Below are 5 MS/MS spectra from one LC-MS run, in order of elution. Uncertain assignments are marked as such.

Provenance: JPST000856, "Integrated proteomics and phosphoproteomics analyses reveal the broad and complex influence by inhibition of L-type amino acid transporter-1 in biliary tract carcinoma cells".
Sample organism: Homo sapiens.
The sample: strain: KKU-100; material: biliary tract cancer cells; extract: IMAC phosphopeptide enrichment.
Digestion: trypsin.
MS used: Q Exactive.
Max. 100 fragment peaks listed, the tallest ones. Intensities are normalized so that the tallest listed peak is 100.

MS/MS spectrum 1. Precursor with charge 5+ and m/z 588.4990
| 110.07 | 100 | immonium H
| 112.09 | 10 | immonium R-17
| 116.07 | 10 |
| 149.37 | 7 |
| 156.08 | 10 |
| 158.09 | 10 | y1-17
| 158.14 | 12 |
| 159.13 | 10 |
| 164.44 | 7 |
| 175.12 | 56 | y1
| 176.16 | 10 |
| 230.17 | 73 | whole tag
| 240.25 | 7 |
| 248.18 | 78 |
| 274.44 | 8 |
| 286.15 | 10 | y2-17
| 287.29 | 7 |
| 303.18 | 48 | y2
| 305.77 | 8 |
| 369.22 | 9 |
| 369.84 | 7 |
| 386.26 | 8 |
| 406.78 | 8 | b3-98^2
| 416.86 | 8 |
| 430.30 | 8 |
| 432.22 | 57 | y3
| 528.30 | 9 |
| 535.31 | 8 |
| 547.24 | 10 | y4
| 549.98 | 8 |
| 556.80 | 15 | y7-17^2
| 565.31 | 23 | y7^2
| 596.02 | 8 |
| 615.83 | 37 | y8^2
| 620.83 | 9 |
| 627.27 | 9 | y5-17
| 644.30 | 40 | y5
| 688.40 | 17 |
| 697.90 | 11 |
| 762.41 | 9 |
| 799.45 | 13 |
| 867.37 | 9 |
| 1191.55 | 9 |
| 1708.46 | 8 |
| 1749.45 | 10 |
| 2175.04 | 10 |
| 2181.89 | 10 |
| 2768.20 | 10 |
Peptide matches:
1. [+229.1629]-K[+229.1629]RS[+79.9663]VSHGS[+79.9663]NHTQK[+229.1629]PDEQR - very low
2. [+229.1629]-K[+229.1629]RS[+79.9663]VS[+79.9663]HGSNHTQK[+229.1629]PDEQR - very low
3. [+229.1629]-K[+229.1629]RSVS[+79.9663]HGS[+79.9663]NHTQK[+229.1629]PDEQR - very low
The peaks do not settle the modification site.

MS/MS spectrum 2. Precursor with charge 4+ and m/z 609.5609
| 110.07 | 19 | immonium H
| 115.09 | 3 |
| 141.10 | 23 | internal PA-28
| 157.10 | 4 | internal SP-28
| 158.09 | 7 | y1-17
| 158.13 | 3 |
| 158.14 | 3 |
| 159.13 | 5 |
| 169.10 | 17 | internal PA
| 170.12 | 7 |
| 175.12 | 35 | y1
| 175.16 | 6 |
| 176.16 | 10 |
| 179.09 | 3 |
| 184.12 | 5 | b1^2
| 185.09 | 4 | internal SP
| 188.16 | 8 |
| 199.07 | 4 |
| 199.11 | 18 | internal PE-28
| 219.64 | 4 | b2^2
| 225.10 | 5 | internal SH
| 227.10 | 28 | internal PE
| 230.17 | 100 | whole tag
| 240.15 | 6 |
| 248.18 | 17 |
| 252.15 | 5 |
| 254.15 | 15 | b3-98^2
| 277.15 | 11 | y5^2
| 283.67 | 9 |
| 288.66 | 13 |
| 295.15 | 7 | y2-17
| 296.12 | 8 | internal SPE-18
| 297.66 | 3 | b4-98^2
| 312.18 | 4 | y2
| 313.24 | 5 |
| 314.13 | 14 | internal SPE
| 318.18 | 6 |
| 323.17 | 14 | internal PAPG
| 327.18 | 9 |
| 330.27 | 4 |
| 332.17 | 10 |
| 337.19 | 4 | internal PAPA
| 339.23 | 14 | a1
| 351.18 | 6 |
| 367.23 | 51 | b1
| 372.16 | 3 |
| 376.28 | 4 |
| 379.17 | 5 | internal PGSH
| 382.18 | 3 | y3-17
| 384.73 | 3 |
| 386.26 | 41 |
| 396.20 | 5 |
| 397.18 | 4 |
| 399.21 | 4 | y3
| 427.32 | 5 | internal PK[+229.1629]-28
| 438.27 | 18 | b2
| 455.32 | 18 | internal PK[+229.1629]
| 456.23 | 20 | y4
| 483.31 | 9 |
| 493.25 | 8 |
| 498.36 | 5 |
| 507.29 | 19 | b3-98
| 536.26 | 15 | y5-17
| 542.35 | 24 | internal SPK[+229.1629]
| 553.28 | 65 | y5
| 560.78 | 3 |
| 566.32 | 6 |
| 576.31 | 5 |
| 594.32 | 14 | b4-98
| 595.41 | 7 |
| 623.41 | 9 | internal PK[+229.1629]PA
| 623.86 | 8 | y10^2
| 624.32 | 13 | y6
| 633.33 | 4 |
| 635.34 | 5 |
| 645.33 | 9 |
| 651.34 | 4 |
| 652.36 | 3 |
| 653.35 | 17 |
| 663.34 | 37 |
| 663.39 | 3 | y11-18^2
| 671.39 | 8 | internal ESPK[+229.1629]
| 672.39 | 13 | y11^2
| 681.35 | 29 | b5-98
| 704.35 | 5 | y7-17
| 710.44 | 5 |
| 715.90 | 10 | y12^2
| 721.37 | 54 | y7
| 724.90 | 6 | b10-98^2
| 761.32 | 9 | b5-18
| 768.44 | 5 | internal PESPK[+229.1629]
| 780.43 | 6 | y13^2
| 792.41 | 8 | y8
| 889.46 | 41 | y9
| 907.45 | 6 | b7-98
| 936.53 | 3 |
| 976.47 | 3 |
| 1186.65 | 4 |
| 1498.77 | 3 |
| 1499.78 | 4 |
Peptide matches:
1. [+229.1629]-HAS[+79.9663]SSPESPK[+229.1629]PAPAPGSHR - high
2. [+229.1629]-HASS[+79.9663]SPESPK[+229.1629]PAPAPGSHR - very low
The peaks do not settle the modification site.

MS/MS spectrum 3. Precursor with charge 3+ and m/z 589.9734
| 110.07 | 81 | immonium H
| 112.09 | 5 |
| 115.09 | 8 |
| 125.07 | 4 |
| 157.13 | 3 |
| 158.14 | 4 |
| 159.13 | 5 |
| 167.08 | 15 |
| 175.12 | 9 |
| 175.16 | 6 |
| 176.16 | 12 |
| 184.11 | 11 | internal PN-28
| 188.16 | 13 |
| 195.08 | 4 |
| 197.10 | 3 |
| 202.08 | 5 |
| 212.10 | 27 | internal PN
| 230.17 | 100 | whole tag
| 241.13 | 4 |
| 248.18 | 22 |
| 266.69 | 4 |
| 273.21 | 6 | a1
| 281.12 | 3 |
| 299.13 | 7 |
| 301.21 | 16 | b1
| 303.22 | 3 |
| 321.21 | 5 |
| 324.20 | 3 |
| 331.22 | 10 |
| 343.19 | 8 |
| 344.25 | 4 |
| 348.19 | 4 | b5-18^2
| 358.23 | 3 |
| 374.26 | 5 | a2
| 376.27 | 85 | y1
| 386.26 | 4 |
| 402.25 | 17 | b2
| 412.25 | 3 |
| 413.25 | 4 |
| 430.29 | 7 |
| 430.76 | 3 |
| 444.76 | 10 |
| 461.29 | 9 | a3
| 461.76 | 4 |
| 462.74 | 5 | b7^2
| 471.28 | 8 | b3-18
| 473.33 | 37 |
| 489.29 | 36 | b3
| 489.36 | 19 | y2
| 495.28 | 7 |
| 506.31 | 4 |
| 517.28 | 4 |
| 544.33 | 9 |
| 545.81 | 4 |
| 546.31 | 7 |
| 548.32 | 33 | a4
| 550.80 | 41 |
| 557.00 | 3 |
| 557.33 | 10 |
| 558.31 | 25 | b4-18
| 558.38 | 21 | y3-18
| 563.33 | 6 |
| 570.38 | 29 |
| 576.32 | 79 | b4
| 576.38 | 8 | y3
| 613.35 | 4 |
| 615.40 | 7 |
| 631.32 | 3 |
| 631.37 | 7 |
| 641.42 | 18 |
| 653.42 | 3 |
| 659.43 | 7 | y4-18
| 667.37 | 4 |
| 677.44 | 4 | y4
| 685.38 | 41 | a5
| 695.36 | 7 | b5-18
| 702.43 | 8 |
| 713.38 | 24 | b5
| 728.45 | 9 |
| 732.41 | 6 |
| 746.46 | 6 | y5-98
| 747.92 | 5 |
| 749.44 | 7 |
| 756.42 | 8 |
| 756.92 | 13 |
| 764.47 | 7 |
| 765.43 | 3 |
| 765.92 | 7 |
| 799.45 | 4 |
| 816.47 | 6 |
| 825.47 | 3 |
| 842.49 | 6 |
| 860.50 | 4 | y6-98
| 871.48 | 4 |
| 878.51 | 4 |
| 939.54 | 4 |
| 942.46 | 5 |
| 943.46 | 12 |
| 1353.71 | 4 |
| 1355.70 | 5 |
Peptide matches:
1. [+229.1629]-ATSSHPNS[+79.9663]TSLK[+229.1629] - high
2. [+229.1629]-ATSSHPNST[+79.9663]SLK[+229.1629] - very low
3. [+229.1629]-ATSSHPNSTS[+79.9663]LK[+229.1629] - very low
The peaks do not settle the modification site.

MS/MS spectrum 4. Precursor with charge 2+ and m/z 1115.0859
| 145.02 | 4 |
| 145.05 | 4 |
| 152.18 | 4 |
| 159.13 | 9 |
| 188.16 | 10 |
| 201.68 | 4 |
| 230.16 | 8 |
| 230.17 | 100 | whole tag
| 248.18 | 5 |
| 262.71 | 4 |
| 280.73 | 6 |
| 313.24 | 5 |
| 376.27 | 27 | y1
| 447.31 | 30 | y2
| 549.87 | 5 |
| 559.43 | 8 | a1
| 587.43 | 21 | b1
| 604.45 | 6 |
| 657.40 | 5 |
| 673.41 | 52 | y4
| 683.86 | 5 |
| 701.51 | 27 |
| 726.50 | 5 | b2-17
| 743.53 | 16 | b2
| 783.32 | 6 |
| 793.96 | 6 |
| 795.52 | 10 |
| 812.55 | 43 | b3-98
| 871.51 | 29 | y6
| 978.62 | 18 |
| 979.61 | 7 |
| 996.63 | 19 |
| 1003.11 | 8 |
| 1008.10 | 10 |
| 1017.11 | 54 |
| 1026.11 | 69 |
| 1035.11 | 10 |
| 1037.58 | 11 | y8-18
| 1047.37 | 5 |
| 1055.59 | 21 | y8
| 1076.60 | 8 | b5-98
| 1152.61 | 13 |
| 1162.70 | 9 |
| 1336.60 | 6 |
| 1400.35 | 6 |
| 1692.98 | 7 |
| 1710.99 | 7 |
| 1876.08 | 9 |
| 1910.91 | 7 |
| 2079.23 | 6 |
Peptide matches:
1. [+229.1629]-K[+229.1629]RS[+79.9663]PS[+79.9663]PSPTPEAK[+229.1629] - high
2. [+229.1629]-K[+229.1629]RS[+79.9663]PSPS[+79.9663]PTPEAK[+229.1629] - very low
The peaks do not settle the modification site.

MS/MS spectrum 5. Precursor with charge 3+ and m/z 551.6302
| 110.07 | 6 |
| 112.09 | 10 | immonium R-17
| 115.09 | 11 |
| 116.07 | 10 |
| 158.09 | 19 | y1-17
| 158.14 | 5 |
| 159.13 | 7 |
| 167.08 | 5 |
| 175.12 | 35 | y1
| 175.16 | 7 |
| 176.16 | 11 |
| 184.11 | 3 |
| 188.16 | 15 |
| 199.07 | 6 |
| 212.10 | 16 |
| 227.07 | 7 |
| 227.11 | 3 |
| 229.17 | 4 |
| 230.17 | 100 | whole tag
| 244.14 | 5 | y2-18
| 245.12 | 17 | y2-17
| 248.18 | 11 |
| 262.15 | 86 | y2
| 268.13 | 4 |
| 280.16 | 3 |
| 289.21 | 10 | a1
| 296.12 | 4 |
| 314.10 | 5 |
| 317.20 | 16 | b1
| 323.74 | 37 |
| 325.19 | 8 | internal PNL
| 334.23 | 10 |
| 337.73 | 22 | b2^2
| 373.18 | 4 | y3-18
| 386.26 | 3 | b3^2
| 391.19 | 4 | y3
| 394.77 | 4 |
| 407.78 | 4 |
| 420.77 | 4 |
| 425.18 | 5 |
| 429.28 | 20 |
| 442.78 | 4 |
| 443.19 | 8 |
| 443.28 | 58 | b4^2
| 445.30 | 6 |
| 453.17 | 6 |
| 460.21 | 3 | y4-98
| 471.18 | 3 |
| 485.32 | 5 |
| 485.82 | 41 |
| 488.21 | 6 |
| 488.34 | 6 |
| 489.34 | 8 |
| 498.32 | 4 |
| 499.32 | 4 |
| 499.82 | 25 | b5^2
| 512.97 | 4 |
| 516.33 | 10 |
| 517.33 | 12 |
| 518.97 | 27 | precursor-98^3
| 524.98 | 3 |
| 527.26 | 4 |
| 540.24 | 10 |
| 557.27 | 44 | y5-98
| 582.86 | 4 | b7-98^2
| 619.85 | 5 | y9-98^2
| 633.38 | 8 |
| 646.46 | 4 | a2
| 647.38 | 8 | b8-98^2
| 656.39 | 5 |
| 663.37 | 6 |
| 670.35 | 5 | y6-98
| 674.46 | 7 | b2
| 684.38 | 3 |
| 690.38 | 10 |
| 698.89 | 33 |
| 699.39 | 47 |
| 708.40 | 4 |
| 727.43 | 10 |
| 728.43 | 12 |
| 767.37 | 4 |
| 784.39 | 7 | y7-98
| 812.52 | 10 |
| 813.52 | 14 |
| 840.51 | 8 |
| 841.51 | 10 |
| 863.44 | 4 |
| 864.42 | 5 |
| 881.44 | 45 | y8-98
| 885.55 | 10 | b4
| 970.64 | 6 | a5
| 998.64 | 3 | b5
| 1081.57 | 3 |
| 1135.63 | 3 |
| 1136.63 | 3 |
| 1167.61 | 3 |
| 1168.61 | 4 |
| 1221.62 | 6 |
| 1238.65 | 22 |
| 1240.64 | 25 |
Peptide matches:
1. [+229.1629]-SK[+229.1629]PNLPS[+79.9663]ESR - very high